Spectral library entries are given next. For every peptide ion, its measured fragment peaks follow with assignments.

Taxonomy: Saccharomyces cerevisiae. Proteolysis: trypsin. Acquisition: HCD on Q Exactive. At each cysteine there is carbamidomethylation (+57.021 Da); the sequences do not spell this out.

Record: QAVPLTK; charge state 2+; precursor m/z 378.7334
69.070 4
70.066 45 immonium P
72.081 96 immonium V
74.060 15 immonium T
84.045 10 immonium Q-NH3
84.081 29 immonium K-NH3
86.097 100 immonium L/I
87.056 5
101.071 9 a1
101.107 3 immonium K
110.071 2
114.091 3
120.081 7
127.086 5
129.102 34 y1-H2O
130.086 20 y1-NH3
143.117 5 internal-AV-CO
147.112 32 y1
154.097 8
155.081 12
157.133 2
159.112 54
171.112 7 internal-AV
172.107 5 a2
175.118 8
182.092 18 b2-H2O
183.076 5 b2-NH3
183.149 8 internal-PL-CO
185.092 2
187.107 11
191.118 6
197.127 2 internal-VP
200.102 5 b2
211.144 9 internal-PL
221.128 3
229.652 22 y4++
230.150 15 y2-H2O
231.112 5
248.160 38 y2
254.149 9
281.160 21 b3-H2O
282.144 3 b3-NH3
294.159 28
309.683 12
312.191 9 internal-PLT
343.171 6
360.724 2
361.245 8 y3
369.728 27 precursor-H2O++
403.229 5
418.264 3
440.285 5 y4-H2O
458.201 8
458.296 42 y4
463.302 3
490.260 16
491.301 7 b5-H2O
514.299 4
515.318 2
557.365 5 y5
571.282 22
574.334 3
587.314 7
644.333 13
Match confidence: 99%

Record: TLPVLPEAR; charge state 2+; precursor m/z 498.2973
70.066 50 immonium P
72.081 23 immonium V
74.061 6 a1
84.045 6 immonium E-H2O
84.081 24
86.097 100 immonium L/I
98.097 8
101.071 16
110.071 5
115.087 7
120.081 25
129.102 29
130.085 12
136.076 59
143.118 99
147.112 21
157.133 6
169.133 60
173.128 10
175.118 35 y1
179.081 22
187.143 71 a2
193.097 33
197.128 64 b2-H2O
201.123 11
207.077 8
215.137 18 b2
221.092 9
245.167 7
246.156 20 y2
262.086 5
288.200 11
290.184 15
310.175 9
310.212 17 internal-LPV
391.234 21 y7++
391.730 11
401.289 16
405.173 9
423.259 6
433.724 16
448.233 5
450.274 5
455.218 5 y4-NH3
472.246 50 y4
488.768 10
489.262 11
514.374 7
551.320 5
562.274 9
585.332 49 y5
593.298 7
628.410 17
675.358 11
680.362 15
684.404 17 y6
711.456 11
712.443 5
775.452 9
781.465 40 y7
782.458 18
790.380 9
827.434 16
839.435 6
Match confidence: 99%

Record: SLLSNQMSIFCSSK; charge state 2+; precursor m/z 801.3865
111.723 4
114.040 5
120.081 27 immonium F
129.102 11 y1-H2O
130.087 10 y1-NH3
132.078 5
136.076 8
141.102 29
147.112 18 y1
171.112 6
173.128 100 a2
175.118 5
199.181 7
201.122 92 b2
228.132 8
233.162 29 internal-IF-CO
233.975 5
234.144 6 y2
240.133 7
248.161 7
251.102 12
254.777 7
258.143 9
261.159 14 internal-IF
272.172 9
314.204 8 b3
318.177 14
321.175 15 y3
338.824 8
344.200 10
349.153 7
362.207 9
481.211 48 y4
540.742 9
628.272 74 y5
630.266 9
741.362 16 y6
822.911 13
828.395 67 y7
829.375 32
911.416 53
912.440 26
959.420 69 y8
966.466 9
988.731 8
1070.474 14 y9-NH3
1087.485 12 y9
1201.532 15 y10
1288.565 54 y11
1401.582 13
1593.606 12
Match confidence: 99%

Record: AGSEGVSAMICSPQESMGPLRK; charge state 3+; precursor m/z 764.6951
160.118 6
186.086 8
198.086 9 b3-H2O
199.071 10
213.087 8
214.118 14
215.139 10
216.097 12 b3
217.080 13
226.117 9
228.132 10
229.152 8
233.163 43
235.109 7
240.133 9
244.165 16
245.096 9
256.092 16 internal-GSE-H2O
261.159 43
271.139 8
274.101 16 internal-GSE
277.154 12
285.154 8
290.116 22 internal-SAM
299.169 10
327.128 11 b4-H2O
355.161 11 internal-PQE
384.150 9 b5-H2O
410.416 9
418.208 12
426.198 9
468.565 9
473.377 9
483.223 12 b6-H2O
492.735 17
503.256 37
508.593 10
517.238 16
532.273 12
547.724 11
570.370 21 y5
696.326 12
788.449 16 y7
817.394 14 y14++
818.400 21
852.913 37 y15++
887.438 17
896.437 69 y16++
917.487 20 y8
945.962 16 y17++
965.461 14 y18-H2O++
968.483 16
970.490 78
974.479 36 y18++
984.469 96
1041.520 14
1142.597 100 y10
1155.563 13
1169.561 47
1229.615 22 y11
1389.669 73 y12
1391.641 20
1502.776 18
Match confidence: 99%

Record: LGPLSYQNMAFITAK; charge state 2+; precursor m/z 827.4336
120.081 17 immonium F
120.478 6
127.086 9
129.102 42 y1-H2O
130.065 6
130.086 15 y1-NH3
136.075 13 immonium Y
139.915 6
147.113 59 y1
155.081 16
159.092 12
163.117 6
167.476 7
171.149 61
182.264 6
183.149 100
187.143 9
197.128 16
199.144 43
199.181 19
200.139 34 y2-H2O
201.123 12 y2-NH3
211.143 20
218.150 46 y2
223.108 8
227.174 9
228.134 45
228.172 9
233.128 17
240.170 10 a3
261.122 20
268.164 75 b3
280.165 10
284.124 12
319.197 56 y3
337.187 12
353.255 35
355.197 12 internal-GPLS
408.908 10
432.280 19 y4
440.277 10
519.237 14
560.293 20
579.350 49 y5
625.361 12
650.385 13 y6
675.329 35
742.878 35
781.430 14 y7
798.506 43
806.368 12
859.466 42
895.469 35 y8
906.433 13
1023.529 50 y9
1119.583 13
1186.587 41 y10
1273.630 77 y11
1274.608 72
1275.654 15
1345.768 14
1362.363 14
Match confidence: 99%

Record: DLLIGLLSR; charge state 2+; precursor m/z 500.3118
70.066 14
72.081 10
77.431 3
84.081 5
86.097 100 immonium L/I
89.059 3
91.853 9
91.859 6
103.286 2
120.080 17
129.102 5
136.075 5
163.087 4
171.112 3 internal-IG
175.117 18 y1
183.112 3
186.123 10
194.002 3
199.180 23 internal-LL-CO
201.123 89 a2
227.174 6 internal-LL
229.096 3
229.117 86 b2
245.123 6 y2-NH3
262.150 3 y2
284.197 9 internal-LIG
297.180 3
297.528 3
316.121 3
322.599 3
342.201 18 b3
358.207 3 y3-NH3
359.240 4
375.233 4 y3
488.313 4 y4
545.339 97 y5
658.422 58 y6
771.506 31 y7
Match confidence: 99%